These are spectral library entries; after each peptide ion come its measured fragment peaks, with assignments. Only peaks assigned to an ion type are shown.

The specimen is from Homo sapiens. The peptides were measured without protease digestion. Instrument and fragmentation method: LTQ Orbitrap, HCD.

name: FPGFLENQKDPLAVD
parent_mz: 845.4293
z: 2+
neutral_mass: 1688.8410
mz_array: [1176.5612,933.4479,729.3733,693.8508,588.7848,544.2753,514.2862,449.2166,421.2217,415.2316,397.2069,302.1485,282.1797,245.1271,233.1118,217.1321,120.0803]
intensity_array: [6275,2562,3130,2446,2876,2886,3601,2262,4717,2140,2888,8023,5806,2547,2378,3136,10000]
label: ["b10","b8","b13 2+","b12 2+","b10 2+","internal PGFLE","y5","b4","a4","internal PGFL","internal DPLA","b3","internal PLA","b2","y2","a2","F immonium"]
Probability correct: 99%

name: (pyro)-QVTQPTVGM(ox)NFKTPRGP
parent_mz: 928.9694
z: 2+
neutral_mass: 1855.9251
mz_array: [1417.7137,1353.7220,1120.5488,1056.5590,916.4963,802.4520,719.3687,709.3665,677.3631,655.3875,620.3018,527.2910,440.2123,426.2438,422.2016,329.1807,312.1538,311.1700,294.1431]
intensity_array: [2079,2988,3071,5915,2074,1761,1848,3058,1964,2584,2286,6511,4618,10000,2477,2287,4749,1748,2577]
label: ["y13","y13-CH4SO","y10","y10-CH4SO","y8","y7","b7-H2O","y13 2+","y13-CH4SO 2+","y6","b6-H2O","y5","b4","y4","b4-H2O","internal VTQ","b3","internal VTQ-H2O","b3-H2O"]
Probability correct: 99%

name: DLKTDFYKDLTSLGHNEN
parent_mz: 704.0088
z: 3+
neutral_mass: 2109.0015
mz_array: [1099.4937,1082.4761,984.4690,967.4422,941.4462,932.9399,883.4154,877.4027,871.3875,868.8871,854.3618,770.3376,753.3147,720.3539,698.3338,683.3080,573.2866,570.2247,563.7716,553.1980,513.2038,506.2579,458.2575,364.1492,244.0917,229.1171,201.1226,136.0752,133.0602,120.0803,110.0710]
intensity_array: [3272,1387,2113,1408,1672,1403,3184,2942,5852,1767,1547,6134,1874,1728,1679,2078,1816,3863,3123,1259,2350,1518,1704,2021,3288,1993,10000,2595,1375,1938,2963]
label: ["y10","y10-NH3","y9","y9-NH3","y16 2+","y16-NH3 2+","b7","y15 2+","y8","y15-NH3 2+","y8-NH3","y7","y7-NH3","b6","precursor-NH3 3+","y6","b5","y5","b9 2+","y5-NH3","y4","b8 2+","b4","internal TDF","y2-H2O","b2","a2","Y immonium","y1","F immonium","H immonium"]
Probability correct: 99%